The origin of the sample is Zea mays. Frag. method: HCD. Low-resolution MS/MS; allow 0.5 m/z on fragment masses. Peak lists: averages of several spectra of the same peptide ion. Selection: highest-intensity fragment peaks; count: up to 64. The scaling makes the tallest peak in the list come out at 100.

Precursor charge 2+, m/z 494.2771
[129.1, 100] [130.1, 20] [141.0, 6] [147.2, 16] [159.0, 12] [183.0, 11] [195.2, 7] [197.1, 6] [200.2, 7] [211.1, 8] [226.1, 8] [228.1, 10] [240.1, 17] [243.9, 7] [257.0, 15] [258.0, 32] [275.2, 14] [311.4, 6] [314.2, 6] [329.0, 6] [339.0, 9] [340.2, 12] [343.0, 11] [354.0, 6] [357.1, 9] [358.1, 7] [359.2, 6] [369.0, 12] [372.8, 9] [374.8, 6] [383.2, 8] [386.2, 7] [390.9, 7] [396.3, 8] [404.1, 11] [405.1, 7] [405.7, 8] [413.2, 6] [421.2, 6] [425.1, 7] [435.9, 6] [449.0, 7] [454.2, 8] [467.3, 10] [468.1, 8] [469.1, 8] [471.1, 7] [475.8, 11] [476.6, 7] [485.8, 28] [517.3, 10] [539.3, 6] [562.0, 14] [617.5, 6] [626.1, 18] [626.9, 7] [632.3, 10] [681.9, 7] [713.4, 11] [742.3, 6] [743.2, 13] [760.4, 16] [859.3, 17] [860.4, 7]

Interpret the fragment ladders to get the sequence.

Neutral mass 986.540 Da (precursor m/z 494.2771, 2+).

y ions: C-terminus first, starting mass water plus a proton (19.018):
y1 147.2: +128.2 = K/Q
y2 275.2: +128.0 = K/Q
y3 404.1: +128.9 = E
y4 517.3: +113.2 = L/I
y5 632.3: +115.0 = D
y6 760.4: +128.1 = K/Q
y7 859.3: +98.9 = V
End of the y ladder to MH+: 128.2 = K/Q

We read the b series from the N-terminus, starting from a proton (1.007):
b2 228.1: +227.1 = tentatively A + R, or K/Q + V, or L/I + N, order unknown
b4 471.1: +243.0 = tentatively D + K/Q, or E + N, or G + W, or R + S, order unknown
b6 713.4: +242.3 = tentatively E + L/I, or K/Q + N, order unknown
From: last b ion; to: whole peptide (MH+ - H2O); difference: 256.1 = a mass that would fit K/Q + K/Q

For the matched peptide, KVQDLEQK, the calculated mass is 986.540 Da. These steps cannot tell L from I or K from Q.

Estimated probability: 0.99
Ion assignments: 129.1 = y1-H2O; 147.2 = y1; 200.2 = a2; 211.1 = b2-NH3; 228.1 = b2; 257.0 = y2-H2O; 258.0 = y2-NH3; 275.2 = y2; 339.0 = b3-NH3; 386.2 = y3-H2O; 404.1 = y3; 454.2 = b4-NH3; 471.1 = b4; 517.3 = y4; 632.3 = y5; 713.4 = b6; 742.3 = y6-H2O; 743.2 = y6-NH3; 760.4 = y6; 859.3 = y7; 860.4 = y7 13C